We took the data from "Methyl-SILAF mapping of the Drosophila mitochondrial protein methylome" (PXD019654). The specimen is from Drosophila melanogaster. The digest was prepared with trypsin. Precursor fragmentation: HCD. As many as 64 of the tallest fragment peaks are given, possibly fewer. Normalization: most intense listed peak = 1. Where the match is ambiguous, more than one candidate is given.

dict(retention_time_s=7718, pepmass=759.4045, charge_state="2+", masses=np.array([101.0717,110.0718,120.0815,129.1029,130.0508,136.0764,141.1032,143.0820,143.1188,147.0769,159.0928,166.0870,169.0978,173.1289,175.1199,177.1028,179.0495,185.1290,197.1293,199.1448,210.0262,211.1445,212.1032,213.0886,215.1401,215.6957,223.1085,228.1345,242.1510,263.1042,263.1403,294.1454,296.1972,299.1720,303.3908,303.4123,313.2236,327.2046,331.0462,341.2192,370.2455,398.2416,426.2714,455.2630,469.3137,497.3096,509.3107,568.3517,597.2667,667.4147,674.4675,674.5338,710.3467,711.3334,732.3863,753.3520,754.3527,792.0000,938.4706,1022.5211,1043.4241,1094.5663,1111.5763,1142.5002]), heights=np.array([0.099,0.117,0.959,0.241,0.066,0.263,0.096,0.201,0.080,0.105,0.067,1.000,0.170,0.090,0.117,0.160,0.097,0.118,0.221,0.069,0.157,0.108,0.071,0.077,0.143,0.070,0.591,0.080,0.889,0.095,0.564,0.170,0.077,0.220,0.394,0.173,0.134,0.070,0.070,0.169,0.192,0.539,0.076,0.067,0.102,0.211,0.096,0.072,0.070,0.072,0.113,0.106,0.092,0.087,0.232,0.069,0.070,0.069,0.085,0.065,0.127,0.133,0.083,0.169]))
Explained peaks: 120.0815 [immonium F]; 143.0820 [b2]; 166.0870 [y1]; 185.1290 [int. LA]; 197.1293 [int. TL-H2O]; 199.1448 [int. VV]; 215.1401 [int. TL]; 223.1085 [y2]; 242.1510 [b3]; 294.1454 [y3]; 313.2236 [a4]; 327.2046 [int. AVVG]; 341.2192 [b4]; 370.2455 [a5]; 398.2416 [b5]; 469.3137 [a6]; 497.3096 [b6]; 667.4147 [b8]; 1111.5763 [b12]
Leading candidate: AAVVGVGIDNNTLAGF
Estimated probability: 99%
Competing matches: n/a
Modified residues: none
Monoisotopic mass: 1516.7886 Da
Explained intensity: 51%
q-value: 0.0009
Protein's organism: Drosophila melanogaster
Observed mass: 1516.794 Da
Stretches of unproven order: G7-I8, D9-T12